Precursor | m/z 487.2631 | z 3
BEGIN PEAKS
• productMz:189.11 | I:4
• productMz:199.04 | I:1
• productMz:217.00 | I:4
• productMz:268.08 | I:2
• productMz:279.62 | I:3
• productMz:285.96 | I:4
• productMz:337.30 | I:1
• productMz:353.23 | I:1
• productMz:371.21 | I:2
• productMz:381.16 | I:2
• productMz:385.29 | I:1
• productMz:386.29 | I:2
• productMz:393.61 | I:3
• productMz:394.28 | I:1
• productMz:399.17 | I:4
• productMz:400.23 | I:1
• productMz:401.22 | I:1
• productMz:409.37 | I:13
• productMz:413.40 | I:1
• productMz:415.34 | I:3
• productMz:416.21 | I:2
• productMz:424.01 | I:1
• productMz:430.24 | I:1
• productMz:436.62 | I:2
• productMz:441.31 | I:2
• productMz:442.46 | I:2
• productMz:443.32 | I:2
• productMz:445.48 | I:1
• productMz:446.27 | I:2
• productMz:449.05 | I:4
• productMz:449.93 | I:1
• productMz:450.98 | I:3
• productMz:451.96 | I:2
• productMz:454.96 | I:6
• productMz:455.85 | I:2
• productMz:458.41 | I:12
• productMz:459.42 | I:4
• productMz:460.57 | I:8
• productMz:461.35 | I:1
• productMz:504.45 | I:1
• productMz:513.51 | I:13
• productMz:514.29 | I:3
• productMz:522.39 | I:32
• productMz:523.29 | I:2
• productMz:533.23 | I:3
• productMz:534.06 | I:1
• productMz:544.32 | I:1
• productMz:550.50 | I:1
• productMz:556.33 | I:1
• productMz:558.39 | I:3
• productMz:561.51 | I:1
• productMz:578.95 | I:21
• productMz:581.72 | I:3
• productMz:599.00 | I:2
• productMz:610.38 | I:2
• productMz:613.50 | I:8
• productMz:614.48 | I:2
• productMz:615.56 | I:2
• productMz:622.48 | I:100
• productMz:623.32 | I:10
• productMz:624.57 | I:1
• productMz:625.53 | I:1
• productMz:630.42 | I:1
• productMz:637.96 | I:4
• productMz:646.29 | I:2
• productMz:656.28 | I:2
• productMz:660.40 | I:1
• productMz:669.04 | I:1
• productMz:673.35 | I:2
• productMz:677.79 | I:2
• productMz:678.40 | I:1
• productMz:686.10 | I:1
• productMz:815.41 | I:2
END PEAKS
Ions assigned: 189.11 -> a2+; 217.00 -> b2+; 409.37 -> y11-H2O+++; 458.41 -> y8++; 522.39 -> y9++; 558.39 -> y5+; 578.95 -> y10++; 622.48 -> y11++; 673.35 -> y6+
Interpretation: DTSIQEIDAALKR
Estimated probability: 99%
Precursor mass error: -0.2 ppm; Intensity explained: 55%

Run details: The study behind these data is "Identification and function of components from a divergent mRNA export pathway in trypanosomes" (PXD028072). Sample species: Trypanosoma cruzi Dm28c. Protease for the digest: trypsin. Measured on LTQ Orbitrap XL ETD. Low-resolution MS/MS; allow 0.5 m/z on fragment masses.